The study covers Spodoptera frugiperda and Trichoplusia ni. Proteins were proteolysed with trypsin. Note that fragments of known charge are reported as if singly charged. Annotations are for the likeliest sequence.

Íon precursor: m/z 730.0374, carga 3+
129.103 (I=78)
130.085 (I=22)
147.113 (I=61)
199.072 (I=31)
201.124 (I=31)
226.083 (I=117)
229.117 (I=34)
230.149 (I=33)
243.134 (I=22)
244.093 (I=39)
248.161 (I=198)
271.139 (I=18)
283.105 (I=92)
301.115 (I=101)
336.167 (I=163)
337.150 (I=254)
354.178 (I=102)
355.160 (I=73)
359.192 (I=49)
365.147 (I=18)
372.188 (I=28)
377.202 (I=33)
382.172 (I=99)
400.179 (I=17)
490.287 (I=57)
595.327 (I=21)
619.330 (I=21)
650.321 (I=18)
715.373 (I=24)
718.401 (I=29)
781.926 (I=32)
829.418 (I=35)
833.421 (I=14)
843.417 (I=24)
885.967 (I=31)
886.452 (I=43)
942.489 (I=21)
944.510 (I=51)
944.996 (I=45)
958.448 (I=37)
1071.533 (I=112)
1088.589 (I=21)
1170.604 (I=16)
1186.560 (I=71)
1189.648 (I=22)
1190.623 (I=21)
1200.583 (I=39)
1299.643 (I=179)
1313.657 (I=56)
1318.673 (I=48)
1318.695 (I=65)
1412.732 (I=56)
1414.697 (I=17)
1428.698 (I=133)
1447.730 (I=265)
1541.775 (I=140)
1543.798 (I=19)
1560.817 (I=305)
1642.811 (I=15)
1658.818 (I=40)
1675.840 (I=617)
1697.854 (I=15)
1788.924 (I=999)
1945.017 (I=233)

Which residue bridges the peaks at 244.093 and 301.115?
The gap equals 57.022 and corresponds to glycine (G), which has a residue mass of 57.021.

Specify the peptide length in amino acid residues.
It has 19 residues.

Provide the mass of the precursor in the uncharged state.
Neutral mass: 2187.090 Da; formula: (m/z − 1.00728) × 3.

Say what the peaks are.
* 147.113 = y_1 +K
* 248.161 = y_2 +T
* 377.202 = y_3 +E
* 490.287 = y_4 +L
* 619.330 = y_5 +E
* 718.401 = y_6 +V
* 833.421 = y_7 +D
* 1088.589 = y_9 +VR
* 1189.648 = y_10 +T
* 595.327 = y_10^2
* 1318.695 = y_11 +E
* 1447.730 = y_12 +E
* 1560.817 = y_13 +I
* 1675.840 = y_14 +D
* 1788.924 = y_15 +L
* 944.510 = y_16^2 +V
* 1945.017 = y_17 +G
* 244.093 = b_2 +EN
* 301.115 = b_3 +G
* 400.179 = b_4 +V
* 129.103 = y_1-H2O
* 130.085 = y_1-NH3
* 230.149 = y_2-H2O
* 359.192 = y_3-H2O
* 1543.798 = y_13-NH3
* 1658.818 = y_14-NH3
* 829.418 = y_14-H2O^2
* 885.967 = y_15-H2O^2
* 886.452 = y_15-NH3^2
* 226.083 = b_2-H2O
* 283.105 = b_3-H2O
* 382.172 = b_4-H2O
* 372.188 = a_4
* 201.124 = internal TV
* 229.117 = internal LD
* 243.134 = internal IE
* 271.139 = internal NGV

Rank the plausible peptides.
ENGVLDIEETVRDVELETK
How sure: very high, 99%

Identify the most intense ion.
mz=1788.924; ion=y_15; description=the last 15 residues (LDIEETVRDVELETK), charge 1+

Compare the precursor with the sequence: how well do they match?
Against the calculated m/z of 730.0375, the error is -0.1 ppm.

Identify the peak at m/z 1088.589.
Identity of m/z 1088.589: y_9 - the last 9 residues (VRDVELETK), charge 1+.

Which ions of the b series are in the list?
b2, b3 and b4.